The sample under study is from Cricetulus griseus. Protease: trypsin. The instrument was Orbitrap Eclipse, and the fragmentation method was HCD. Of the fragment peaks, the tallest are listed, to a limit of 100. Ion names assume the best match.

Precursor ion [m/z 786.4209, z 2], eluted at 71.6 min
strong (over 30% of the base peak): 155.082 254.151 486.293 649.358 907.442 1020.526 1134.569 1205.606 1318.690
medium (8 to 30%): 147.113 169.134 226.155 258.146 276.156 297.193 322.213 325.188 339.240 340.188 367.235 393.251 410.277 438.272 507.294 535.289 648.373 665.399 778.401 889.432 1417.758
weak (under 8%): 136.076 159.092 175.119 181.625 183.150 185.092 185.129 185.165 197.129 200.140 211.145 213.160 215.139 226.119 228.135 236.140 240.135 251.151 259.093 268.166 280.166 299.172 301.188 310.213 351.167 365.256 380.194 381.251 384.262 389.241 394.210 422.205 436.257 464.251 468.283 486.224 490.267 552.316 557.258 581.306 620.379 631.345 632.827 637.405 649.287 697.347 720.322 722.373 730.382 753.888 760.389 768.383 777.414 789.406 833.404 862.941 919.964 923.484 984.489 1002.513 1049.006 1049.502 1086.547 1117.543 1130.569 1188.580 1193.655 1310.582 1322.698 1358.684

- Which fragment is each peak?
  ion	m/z
y1	147.11
y2	276.16
y3	389.24
y4	486.29
y5	649.36
y6	778.40
y7	907.44
y8	1020.53
y9	1134.57
y10	1205.61
y11	1318.69
y12	1417.76
b2	155.08
b3	254.15
b4	367.24
b5	438.27
b6	552.32
b7	665.40
b9	923.48
b10	1086.55
y2-H2O	258.15
y4-H2O	468.28
y5-H2O	631.35
y6-H2O	760.39
y7-H2O	889.43
y8-H2O	1002.51
y9-NH3	1117.54
y10-NH3	1188.58
b3-H2O	236.14
b6-NH3	535.29
b7-NH3	648.37
a3	226.16
a4	339.24
a5	410.28
a7	637.41
precursor-H2O++	777.41
PV-CO internal	169.13
PI-CO internal	183.15
LA internal	185.13
VL-CO internal	185.17
PV internal	197.13
NI-CO internal	200.14
PI internal	211.15
VL internal	213.16
NI internal	228.14
EE internal	259.09
LAN internal	299.17
PVL internal	310.21
PIE internal	340.19
PVLA internal	381.25
imm. Y	136.08

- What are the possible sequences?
  GPVLANIEEYPIEK [high, 99%]